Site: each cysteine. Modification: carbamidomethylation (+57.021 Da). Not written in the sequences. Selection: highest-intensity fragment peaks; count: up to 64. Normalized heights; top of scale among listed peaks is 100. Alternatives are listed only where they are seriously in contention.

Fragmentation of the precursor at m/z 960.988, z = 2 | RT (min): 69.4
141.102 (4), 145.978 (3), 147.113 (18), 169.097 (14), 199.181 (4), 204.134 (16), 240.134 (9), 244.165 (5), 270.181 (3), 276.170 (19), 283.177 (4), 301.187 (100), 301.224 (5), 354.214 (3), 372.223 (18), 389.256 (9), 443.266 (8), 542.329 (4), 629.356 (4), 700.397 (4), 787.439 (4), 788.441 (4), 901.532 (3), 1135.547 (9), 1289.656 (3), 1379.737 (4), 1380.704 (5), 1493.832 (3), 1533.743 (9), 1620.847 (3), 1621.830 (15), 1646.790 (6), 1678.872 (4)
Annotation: 141.102 is int(AP-CO), 147.113 is y1, 169.097 is int(AP), 204.134 is y2, 240.134 is int(AAP), 276.170 is b2, 283.177 is y3-H2O, 301.187 is y3, 354.214 is y4-H2O, 372.223 is y4, 389.256 is b3, 443.266 is y5, 542.329 is y6, 629.356 is y7, 700.397 is y8, 787.439 is y9
Peptide: FKIDEDCLLSASVAAPGK
Estimated confidence: 0.99
Modifications: only the fixed ones
Molecular formula: C84H137N21O28S
Theoretical neutral mass: 1919.9663 Da
Explained intensity: 73%
Bonds covered: 11 of 17
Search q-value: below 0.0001
Source protein: DNA gyrase subunit A (gyrA, A0ACD4B600)
Location: 706-723
Measured neutral mass: 1919.961 Da

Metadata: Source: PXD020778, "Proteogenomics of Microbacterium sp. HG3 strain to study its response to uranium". Sample source (organism): Microbacterium sp. The sample: strain: HG3. Protease for the digest: trypsin. The instrument was Q Exactive HF.